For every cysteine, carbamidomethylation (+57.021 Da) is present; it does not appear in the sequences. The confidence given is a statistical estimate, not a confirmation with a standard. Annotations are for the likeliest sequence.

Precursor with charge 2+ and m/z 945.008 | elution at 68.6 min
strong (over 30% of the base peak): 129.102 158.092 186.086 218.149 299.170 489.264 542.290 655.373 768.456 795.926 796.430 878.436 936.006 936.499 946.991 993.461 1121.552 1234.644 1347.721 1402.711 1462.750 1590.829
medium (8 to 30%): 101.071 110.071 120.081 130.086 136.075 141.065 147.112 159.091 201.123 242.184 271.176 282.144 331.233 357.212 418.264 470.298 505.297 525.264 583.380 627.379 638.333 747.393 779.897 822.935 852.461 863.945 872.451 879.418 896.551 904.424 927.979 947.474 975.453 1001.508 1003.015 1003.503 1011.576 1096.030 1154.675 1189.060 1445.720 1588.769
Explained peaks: 147.112 = y1; 218.149 = y2; 331.233 = y3; 418.264 = y4; 505.297 = y5; 747.393 = y7; 878.436 = y8; 993.461 = y9; 1121.552 = y10; 1234.644 = y11; 1347.721 = y12; 1462.750 = y13; 1590.829 = y14; 795.926 = y14++; 852.461 = y15++; 186.086 = b2; 299.170 = b3; 542.290 = b5; 655.373 = b6; 768.456 = b7; 896.551 = b8; 1011.576 = b9; 779.897 = b14++; 129.102 = y1-H2O; 130.086 = y1-NH3; 201.123 = y2-NH3; 975.453 = y9-H2O; 1445.720 = y13-NH3; 282.144 = b3-NH3; 525.264 = b5-NH3; 158.092 = a2; 271.176 = a3; 627.379 = a6; 936.006 = precursor-H2O++; 936.499 = precursor-NH3++; 242.184 = LK internal; 357.212 = LKD internal; 470.298 = LKDL internal; 101.071 = immonium Q; 796.430 = y14++ isotope
First choice: NALKDLLKDMNQSSLAK 99%
Modifications: none
Monoisotopic mass: 1888.0088 Da
Share of listed intensity explained: 74%
Protein's organism: Homo sapiens
Neutral mass: 1888.001 Da

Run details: Origin (species): Homo sapiens. Sample conditions: extract: whole proteome; method: triplex SILAC (light/medium/heavy), basic reversed-phase fractionation, Q Exactive; silac mix: light lenalidomide 1 uM, medium lenalidomide 10 uM, heavy DMSO; fraction: 22. The sample was digested using trypsin. Precursors were fragmented using HCD.